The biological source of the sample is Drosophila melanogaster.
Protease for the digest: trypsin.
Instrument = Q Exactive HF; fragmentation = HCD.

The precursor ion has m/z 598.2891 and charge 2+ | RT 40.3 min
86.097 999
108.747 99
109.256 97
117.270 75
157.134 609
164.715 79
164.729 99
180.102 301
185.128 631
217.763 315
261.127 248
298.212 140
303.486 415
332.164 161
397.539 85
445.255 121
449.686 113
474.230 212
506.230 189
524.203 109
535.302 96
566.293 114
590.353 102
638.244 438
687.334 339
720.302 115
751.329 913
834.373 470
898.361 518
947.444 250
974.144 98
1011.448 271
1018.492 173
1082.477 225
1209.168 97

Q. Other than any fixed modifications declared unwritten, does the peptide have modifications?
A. Reportable modification: yes; oxidation on M4 and oxidation on M8.

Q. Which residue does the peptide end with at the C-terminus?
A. K = lysine.

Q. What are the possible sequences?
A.
  LALM[Oxidation]LNDM[Oxidation]DK (confident, 99%)

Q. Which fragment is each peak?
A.
86.097: Imm-L/I
157.134: a2
185.128: b2
261.127: int. LM[Oxidation]
298.212: b3
332.164: int. ALM[Oxidation]
449.686: y7++
474.230: y8-CH4SO++
506.230: y8++
524.203: y4
566.293: p-CH4SO++
638.244: y5
687.334: y6-CH4SO
751.329: y6
898.361: y7
947.444: y8-CH4SO
1011.448: y8
1018.492: y9-CH4SO
1082.477: y9

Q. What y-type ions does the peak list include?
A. y4, y5, y6, y7, y8 and y9.